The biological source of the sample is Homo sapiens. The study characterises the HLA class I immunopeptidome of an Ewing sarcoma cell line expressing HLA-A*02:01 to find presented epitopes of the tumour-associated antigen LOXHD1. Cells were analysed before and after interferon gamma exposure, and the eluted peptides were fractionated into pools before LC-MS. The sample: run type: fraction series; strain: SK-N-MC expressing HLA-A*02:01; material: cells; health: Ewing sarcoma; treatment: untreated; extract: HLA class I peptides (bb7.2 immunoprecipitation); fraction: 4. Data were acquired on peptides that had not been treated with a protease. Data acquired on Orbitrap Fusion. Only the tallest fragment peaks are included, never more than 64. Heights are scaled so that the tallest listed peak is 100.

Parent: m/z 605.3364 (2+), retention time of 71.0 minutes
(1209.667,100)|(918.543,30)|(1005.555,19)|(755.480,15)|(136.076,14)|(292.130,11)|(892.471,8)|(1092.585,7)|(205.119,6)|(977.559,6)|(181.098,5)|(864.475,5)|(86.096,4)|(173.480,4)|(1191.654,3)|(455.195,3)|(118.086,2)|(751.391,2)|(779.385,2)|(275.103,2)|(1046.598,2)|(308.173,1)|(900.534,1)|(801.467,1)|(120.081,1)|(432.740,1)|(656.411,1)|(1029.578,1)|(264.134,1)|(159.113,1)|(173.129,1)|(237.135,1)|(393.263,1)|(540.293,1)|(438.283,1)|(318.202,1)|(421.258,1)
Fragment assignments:
118.086: y(1)
205.119: y(2)
318.202: y(3)
755.480: y(7)
918.543: y(8)
1046.598: y(9)
292.130: b(2)
455.195: b(3)
779.385: b(6)
892.471: b(7)
1005.555: b(8)
1092.585: b(9)
900.534: y(8)-18
1029.578: y(9)-17
275.103: b(2)-17
264.134: a(2)
751.391: a(6)
864.475: a(7)
977.559: a(8)
1209.667: parent
438.283: int(PRAI)
86.096: Imm-L/I
136.076: Imm-Y
Matches:
1. YQYPRAILSV, probability 99%
Mods: none
Formula: C57H88N14O15
Theoretical neutral mass: 1208.6554 Da
Backbone bonds with an ion: 7 of 9
From protein: PHD finger protein 20-like protein 1 (PHF20L1, A8MW92)
Location: 622-631